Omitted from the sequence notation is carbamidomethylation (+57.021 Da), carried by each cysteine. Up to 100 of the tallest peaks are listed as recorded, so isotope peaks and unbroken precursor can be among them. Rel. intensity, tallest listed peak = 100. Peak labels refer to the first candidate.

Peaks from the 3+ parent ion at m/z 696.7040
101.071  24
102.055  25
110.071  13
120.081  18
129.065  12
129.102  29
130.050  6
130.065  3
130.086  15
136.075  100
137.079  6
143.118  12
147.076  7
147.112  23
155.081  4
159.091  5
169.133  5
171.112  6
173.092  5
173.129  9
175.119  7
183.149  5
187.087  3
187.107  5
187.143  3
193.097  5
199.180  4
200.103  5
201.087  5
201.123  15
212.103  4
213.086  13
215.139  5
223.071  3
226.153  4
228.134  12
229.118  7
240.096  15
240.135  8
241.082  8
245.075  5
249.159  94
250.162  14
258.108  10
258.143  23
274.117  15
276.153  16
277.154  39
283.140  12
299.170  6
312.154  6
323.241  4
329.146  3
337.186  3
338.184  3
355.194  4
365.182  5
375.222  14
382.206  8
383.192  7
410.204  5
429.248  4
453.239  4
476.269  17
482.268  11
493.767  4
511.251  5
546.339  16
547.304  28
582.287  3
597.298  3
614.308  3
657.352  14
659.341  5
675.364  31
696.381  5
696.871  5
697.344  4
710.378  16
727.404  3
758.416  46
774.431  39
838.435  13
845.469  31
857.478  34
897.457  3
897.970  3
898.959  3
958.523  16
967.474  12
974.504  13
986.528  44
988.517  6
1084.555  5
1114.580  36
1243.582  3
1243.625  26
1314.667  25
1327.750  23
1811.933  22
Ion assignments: 147.11 y1, 276.15 y2, 375.22 y3, 476.27 y4, 547.30 y5, 675.36 y6, 338.18 y6 2+, 774.43 y7, 845.47 y8, 974.50 y9, 1811.93 y16, 277.15 b2, 546.34 b4, 758.42 b6, 857.48 b7, 429.25 b7 2+, 986.53 b8, 493.77 b8 2+, 1114.58 b9, 1243.63 b10, 1314.67 b11, 129.10 y1-H2O, 130.09 y1-NH3, 258.14 y2-H2O, 657.35 y6-H2O, 1084.56 y10-H2O, 897.46 y16-H2O 2+, 897.97 b16-H2O 2+, 249.16 a2, 143.12 internal AV-CO, 155.08 internal AT-H2O, 171.11 internal AV, 173.09 internal AT, 173.13 internal TV-CO, 200.10 internal QA, 201.09 internal EA, 201.12 internal TV, 213.09 internal PD, 228.13 internal VQ, 229.12 internal VE, 240.10 internal EQ-H2O, 258.11 internal EQ, 299.17 internal AVQ, 312.15 internal PDV, 329.15 internal QEA, 482.27 internal IRPD, 101.07 imm. Q, 102.06 imm. E, 136.08 imm. Y, 137.08 imm. Y iso1, 250.16 a2 iso1
Rank 1: YIIRPDVEQEAVQATVEK
Match confidence: 0.99
Alternatives: -
Calculated mass: 2087.0899 Da; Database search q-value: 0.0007; Measured neutral mass: 2087.090 Da; Order not shown by the fragments: Y1-I2, I3-R4, P5-D6

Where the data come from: The enzyme used for digestion was trypsin. Note that the instrument was Q Exactive. These are deconvoluted peaks, so an ion of higher charge, the precursor included, can appear at its 1+ m/z.